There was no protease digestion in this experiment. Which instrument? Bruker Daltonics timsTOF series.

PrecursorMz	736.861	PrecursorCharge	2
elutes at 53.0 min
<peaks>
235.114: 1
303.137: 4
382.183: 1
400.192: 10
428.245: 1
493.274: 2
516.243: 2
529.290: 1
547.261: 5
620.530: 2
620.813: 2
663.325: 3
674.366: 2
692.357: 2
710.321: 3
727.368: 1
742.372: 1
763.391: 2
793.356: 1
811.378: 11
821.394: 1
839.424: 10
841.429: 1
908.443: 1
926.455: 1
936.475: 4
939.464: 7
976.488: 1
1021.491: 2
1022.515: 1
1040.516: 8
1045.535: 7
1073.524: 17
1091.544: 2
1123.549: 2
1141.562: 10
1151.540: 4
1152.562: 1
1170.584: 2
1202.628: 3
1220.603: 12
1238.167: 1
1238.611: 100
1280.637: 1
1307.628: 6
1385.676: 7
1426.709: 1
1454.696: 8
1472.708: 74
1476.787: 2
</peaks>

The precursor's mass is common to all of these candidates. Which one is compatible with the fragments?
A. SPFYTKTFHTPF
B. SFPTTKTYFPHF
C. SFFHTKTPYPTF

Answer: B

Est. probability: 0.99
Fragment matches:
303.137	y2 +HF
400.192	y3 +P
547.261	y4 +F
710.321	y5 +Y
811.378	y6 +T
939.464	y7 +K
1040.516	y8 +T
1141.562	y9 +T
1238.611	y10 +P
1385.676	y11 +F
763.391	b7
926.455	b8 +Y
1073.524	b9 +F
1170.584	b10 +P
1307.628	b11 +H
382.183	y3-H2O
793.356	y6-H2O
1022.515	y8-H2O
1123.549	y9-H2O
1220.603	y10-H2O
516.243	b5-H2O
908.443	b8-H2O
1152.562	b10-H2O
1045.535	a9
1472.708	parent
235.114	internal-PH
428.245	internal-PTTK
529.290	internal-PTTKT
692.357	internal-PTTKTY